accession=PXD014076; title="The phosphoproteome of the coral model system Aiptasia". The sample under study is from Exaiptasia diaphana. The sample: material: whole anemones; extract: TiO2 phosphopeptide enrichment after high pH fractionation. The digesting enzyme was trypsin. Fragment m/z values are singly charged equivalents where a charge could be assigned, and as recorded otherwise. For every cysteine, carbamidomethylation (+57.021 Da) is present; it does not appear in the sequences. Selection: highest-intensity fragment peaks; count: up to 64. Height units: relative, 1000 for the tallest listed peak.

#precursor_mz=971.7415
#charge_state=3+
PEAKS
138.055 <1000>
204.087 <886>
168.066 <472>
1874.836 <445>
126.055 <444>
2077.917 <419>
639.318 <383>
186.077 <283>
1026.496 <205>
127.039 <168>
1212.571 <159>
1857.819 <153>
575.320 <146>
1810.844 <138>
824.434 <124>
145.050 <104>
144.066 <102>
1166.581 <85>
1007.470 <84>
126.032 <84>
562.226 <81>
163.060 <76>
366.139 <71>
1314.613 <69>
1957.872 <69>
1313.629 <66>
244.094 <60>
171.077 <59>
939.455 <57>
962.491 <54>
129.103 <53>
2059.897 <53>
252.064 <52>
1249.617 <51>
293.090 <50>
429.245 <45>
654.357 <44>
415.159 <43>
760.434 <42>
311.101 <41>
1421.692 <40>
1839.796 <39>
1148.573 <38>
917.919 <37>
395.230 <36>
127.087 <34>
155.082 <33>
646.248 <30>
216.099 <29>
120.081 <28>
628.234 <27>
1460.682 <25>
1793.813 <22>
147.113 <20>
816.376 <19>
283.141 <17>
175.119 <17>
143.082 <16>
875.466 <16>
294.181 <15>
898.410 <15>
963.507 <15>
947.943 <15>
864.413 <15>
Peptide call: NEGNFTWSDGKPM(ox)TFK carrying about 1038 Da of N-glycan of unsettled composition (confidence 0.90)
Precursor neutral mass: 2912.203 Da
What each peak is:
* 147.11 = y1+
* 294.18 = y2+
* 395.23 = y3+
* 639.32 = y5+
* 824.43 = y7+
* 939.46 = y8+
* 1026.50 = y9+
* 1212.57 = y10+
* 1313.63 = y11+
* 1460.68 = y12+
* 816.38 = y14++
* 244.09 = b2+
* 415.16 = b4+
* 562.23 = b5+
* 129.10 = y1-H2O+
* 575.32 = y5-CH4SO+
* 760.43 = y7-CH4SO+
* 875.47 = y8-CH4SO+
* 962.49 = y9-CH4SO+
* 1148.57 = y10-CH4SO+
* 1249.62 = y11-CH4SO+
* 646.25 = b6-NH3+
* 216.10 = a2+
* 138.06 = oxonium HexNAc fragment
* 144.07 = oxonium HexNAc fragment
* 168.07 = oxonium HexNAc-2H2O
* 186.08 = oxonium HexNAc-H2O
* 204.09 = oxonium HexNAc
* 366.14 = oxonium HexHexNAc
* 1874.84 = Y0+
* 2077.92 = Y1+
* 120.08 = immonium F
* 963.51 = y9-CH4SO+ isotope
* 1314.61 = y11+ isotope